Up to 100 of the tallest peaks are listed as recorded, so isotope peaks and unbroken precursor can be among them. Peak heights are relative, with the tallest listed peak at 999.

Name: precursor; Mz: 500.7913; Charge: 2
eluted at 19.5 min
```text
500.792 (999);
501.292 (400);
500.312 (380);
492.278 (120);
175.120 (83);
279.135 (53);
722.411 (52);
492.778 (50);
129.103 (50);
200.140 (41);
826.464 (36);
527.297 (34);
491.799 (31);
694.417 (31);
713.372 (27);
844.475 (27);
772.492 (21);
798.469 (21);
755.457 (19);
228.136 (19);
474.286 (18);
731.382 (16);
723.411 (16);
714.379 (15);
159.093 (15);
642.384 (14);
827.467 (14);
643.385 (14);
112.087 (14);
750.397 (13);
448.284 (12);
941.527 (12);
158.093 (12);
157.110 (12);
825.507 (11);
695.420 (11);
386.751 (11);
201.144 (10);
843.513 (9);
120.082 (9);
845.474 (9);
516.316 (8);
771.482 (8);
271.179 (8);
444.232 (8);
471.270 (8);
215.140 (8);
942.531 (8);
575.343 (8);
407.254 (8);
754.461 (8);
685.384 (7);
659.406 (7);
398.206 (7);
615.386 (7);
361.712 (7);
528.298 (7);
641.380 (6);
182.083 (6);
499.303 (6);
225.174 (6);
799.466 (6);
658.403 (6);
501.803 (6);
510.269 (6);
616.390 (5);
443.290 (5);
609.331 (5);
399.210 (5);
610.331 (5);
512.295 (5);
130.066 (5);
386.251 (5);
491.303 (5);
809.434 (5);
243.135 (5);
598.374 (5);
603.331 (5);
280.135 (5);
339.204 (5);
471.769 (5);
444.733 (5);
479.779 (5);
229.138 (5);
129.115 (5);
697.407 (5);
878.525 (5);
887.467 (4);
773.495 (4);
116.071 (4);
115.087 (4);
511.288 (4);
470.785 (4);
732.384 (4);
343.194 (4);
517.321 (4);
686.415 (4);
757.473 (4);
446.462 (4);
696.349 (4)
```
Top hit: RLQEWLR
Confidence: 99%
Modifications: none | Precursor error: +6.6 ppm | Protein match: TIGR00255 family protein (SAMN02745219_00478, A0A1M6BQM2) | Location: 191-197 | Neutral mass: 999.568 Da | Termini: one end was not made by the enzyme
Fragment annotation: 112.087 (immonium R-NH3) | 129.115 (a1) | 157.110 (y1-H2O) | 158.093 (y1-NH3) | 159.093 (immonium W) | 175.120 (y1) | 271.179 (y2-NH3) | 474.286 (y3) | 492.278 (precursor-NH3++) | 492.778 (precursor-NH3++ isotope) | 499.303 (a4) | 500.792 (precursor++) | 501.292 (precursor++ isotope) | 510.269 (b4-NH3) | 527.297 (b4) | 528.298 (b4 isotope) | 603.331 (y4) | 685.384 (a5) | 696.349 (b5-NH3) | 713.372 (b5) | 714.379 (b5 isotope) | 731.382 (y5) | 732.384 (y5 isotope) | 798.469 (a6) | 799.466 (a6 isotope) | 809.434 (b6-NH3) | 826.464 (b6) | 827.467 (b6 isotope) | 844.475 (y6) | 845.474 (y6 isotope)

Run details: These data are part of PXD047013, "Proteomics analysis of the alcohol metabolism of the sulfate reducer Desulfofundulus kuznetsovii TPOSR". The sample comes from Desulfofundulus sp. TPOSR. The sample: strain: TPOSR (DSM 110707); genome: GCF_011393055.1; material: cells; time: mid-exponential phase. Digestion enzyme: trypsin. MS/MS on Orbitrap Exploris 480, fragmentation by HCD.